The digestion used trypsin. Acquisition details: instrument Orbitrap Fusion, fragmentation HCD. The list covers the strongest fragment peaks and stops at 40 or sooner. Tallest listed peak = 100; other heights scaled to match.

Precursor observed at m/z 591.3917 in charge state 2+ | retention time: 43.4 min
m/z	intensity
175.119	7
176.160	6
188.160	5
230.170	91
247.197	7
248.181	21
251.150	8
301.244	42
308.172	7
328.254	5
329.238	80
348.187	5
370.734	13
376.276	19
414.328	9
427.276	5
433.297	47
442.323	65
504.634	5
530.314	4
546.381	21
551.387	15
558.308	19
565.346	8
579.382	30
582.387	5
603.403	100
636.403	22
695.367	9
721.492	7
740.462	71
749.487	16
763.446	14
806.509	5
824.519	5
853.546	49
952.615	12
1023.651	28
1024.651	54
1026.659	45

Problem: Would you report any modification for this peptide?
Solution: Yes, the peptide has a TMT 6/10/11-plex tag on the N-terminus and a TMT 6/10/11-plex tag on K7.

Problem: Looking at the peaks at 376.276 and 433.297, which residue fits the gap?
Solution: Observed 57.021, residue mass 57.021, matched to glycine (G).

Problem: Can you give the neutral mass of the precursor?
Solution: Result 1180.769 Da; calc: (m/z − 1.00728) × 2.

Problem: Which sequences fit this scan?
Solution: [TMT6plex]-VLHGIGK[TMT6plex] (0.99)

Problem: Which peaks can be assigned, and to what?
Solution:
y1 +K[TMT6plex]	376.28
y2 +G	433.30
y3 +I	546.38
y4 +G	603.40
y5 +H	740.46
y5(2+)	370.73
y6 +L	853.55
y6(2+)	427.28
b1 +[TMT6plex]-V	329.24
b2 +L	442.32
b3 +H	579.38
b4 +G	636.40
b5 +I	749.49
b6 +G	806.51
a1	301.24
a2	414.33
a3	551.39
a5	721.49
prec-H2O(2+)	582.39
int LH	251.15
int LHG	308.17
tag ion	230.17

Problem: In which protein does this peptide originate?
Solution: Trehalose 6-phosphate phosphatase (Tppl, Q9VM18), residues 229 to 235.

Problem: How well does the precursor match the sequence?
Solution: Calculation gives m/z 591.3922, hence an error of -0.8 ppm.

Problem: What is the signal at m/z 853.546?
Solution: What appears at m/z 853.546 is y6, namely the last 6 residues (LHGIGK), charge 1+.